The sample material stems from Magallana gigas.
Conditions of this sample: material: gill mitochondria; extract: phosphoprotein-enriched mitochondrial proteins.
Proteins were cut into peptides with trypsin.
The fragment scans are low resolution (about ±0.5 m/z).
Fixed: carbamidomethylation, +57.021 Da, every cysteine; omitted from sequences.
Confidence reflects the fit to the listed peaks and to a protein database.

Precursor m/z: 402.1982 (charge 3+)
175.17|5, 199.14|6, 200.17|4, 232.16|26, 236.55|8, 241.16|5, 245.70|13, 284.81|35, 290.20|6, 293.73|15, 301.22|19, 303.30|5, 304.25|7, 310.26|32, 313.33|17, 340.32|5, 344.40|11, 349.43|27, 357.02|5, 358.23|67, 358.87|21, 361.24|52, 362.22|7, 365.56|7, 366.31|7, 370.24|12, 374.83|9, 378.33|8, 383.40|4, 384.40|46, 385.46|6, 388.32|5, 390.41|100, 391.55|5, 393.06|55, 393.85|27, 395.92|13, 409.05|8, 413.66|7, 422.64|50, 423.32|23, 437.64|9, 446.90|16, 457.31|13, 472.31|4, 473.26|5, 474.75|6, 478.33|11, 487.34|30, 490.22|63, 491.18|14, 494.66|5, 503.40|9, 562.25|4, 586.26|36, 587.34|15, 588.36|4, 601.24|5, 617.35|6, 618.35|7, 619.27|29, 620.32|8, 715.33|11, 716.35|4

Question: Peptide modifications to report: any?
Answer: No, none.

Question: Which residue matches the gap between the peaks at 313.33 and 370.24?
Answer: The step is 56.91; glycine (G) has residue mass 57.02 and matches it.

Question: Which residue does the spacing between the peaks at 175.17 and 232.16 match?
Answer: The separation is 56.99, consistent with glycine (G) at residue mass 57.02.

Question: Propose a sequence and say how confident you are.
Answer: KALGSEEEEGR - very strong

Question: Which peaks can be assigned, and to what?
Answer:
175.17 → y1
232.16 → y2
245.70 → y4^2
284.81 → b6-18^2
293.73 → b6^2
301.22 → y5-18^2
310.26 → y5^2
313.33 → b3
349.43 → b7-18^2
358.23 → b7^2
361.24 → y3
362.22 → y3+i
370.24 → b4
374.83 → y6^2
422.64 → b8^2
437.64 → y8-18^2
446.90 → y8^2
457.31 → b5
472.31 → y4-18
473.26 → y4-17
478.33 → b9-18^2
487.34 → b9^2
490.22 → y4
491.18 → y4+i
503.40 → y9^2
586.26 → b6
587.34 → b6+i
601.24 → y5-18
619.27 → y5
620.32 → y5+i
715.33 → b7
716.35 → b7+i

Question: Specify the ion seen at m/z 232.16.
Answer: The peak at m/z 232.16 is assigned to y2, which represents the last 2 residues (GR), charge 1+.

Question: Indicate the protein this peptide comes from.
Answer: Transglutaminase-like domain-containing protein (A0A8W8K4D7), residues 38 to 48 (other genes whose proteins hold it: 4).

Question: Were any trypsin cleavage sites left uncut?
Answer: 1 left uncut: after K1.